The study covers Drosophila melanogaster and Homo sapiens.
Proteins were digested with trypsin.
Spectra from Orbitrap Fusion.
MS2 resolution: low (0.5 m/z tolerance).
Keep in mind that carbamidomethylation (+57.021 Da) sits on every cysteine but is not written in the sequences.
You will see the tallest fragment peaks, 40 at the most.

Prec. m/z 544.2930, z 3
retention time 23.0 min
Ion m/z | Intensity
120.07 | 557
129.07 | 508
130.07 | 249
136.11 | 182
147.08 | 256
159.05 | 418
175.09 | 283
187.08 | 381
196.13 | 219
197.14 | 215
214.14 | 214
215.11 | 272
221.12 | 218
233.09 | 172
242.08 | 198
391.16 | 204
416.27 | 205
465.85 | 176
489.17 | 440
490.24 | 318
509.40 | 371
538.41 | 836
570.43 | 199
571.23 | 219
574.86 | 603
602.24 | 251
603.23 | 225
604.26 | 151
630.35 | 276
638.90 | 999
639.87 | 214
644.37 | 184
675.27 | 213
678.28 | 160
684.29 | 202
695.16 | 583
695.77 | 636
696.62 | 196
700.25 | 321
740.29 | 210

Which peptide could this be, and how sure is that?
QLIQMWRPQGAFR
Est. probability: 0.99

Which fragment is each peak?
120.07,imm(F)
159.05,imm(W)
175.09,y1
214.14,a2
242.08,b2
416.27,y7 2+
509.40,y8 2+
538.41,prec-H2O 3+
574.86,y9 2+
638.90,y10 2+
675.27,y6
695.77,y11 2+